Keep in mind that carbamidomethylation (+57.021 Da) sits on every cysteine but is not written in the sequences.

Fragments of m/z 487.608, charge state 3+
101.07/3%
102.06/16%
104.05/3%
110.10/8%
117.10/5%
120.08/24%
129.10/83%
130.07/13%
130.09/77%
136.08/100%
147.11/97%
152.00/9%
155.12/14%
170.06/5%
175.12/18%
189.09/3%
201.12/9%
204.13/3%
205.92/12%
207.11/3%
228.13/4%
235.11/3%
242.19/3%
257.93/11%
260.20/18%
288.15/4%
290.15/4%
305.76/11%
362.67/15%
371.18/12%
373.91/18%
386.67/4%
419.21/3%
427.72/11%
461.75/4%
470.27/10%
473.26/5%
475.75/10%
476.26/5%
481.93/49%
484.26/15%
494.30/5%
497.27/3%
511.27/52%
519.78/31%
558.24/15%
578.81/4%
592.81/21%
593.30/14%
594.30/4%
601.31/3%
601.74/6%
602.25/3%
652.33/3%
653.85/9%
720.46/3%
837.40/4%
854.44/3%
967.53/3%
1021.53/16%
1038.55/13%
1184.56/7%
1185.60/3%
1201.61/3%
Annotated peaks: 147.11 -> y1 +K; 260.20 -> y2 +L; 494.30 -> y4 +AY; 720.46 -> y6 +LI; 653.85 -> y11++; 155.12 -> b1 +[Delta:H(2)C(2)]-K; 371.18 -> b6++; 854.44 -> b7 +L; 427.72 -> b7++; 967.53 -> b8 +I; 484.26 -> b8++; 1038.55 -> b9 +A; 519.78 -> b9++; 1201.61 -> b10 +Y; 601.31 -> b10++; 129.10 -> y1-H2O; 130.09 -> y1-NH3; 242.19 -> y2-H2O; 362.67 -> b6-NH3++; 837.40 -> b7-NH3; 419.21 -> b7-NH3++; 475.75 -> b8-NH3++; 1021.53 -> b9-NH3; 511.27 -> b9-NH3++; 592.81 -> b10-NH3++; 481.93 -> p-NH3+++; 207.11 -> internal AY-CO; 235.11 -> internal AY; 102.06 -> immonium E; 136.08 -> immonium Y
Rank 1: [Delta:H(2)C(2)]-KGEREDLIAYLK
Confidence in the match: 90%
PTMs: an acetaldehyde adduct on the N-terminus
Calculated monoisotopic mass: 1459.8035 Da
Backbone bonds with an ion: 7 of 11
Organism: Bos taurus
Precursor neutral mass: 1459.802 Da

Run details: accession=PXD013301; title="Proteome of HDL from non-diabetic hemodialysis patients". Species of origin: Homo sapiens. The study characterises the protein composition of HDL particles isolated from plasma of non-diabetic hemodialysis patients and compares it with HDL from healthy potential kidney donors. Label-free quantification identifies HDL proteins that are more or less abundant in hemodialysis patients. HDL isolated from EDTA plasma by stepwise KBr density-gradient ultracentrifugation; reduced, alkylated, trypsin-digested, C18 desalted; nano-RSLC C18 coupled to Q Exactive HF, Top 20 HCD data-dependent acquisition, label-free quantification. The sample: material: HDL from plasma; clinical group: hemodialysis, non-diabetic. Peptides were generated by digestion with trypsin.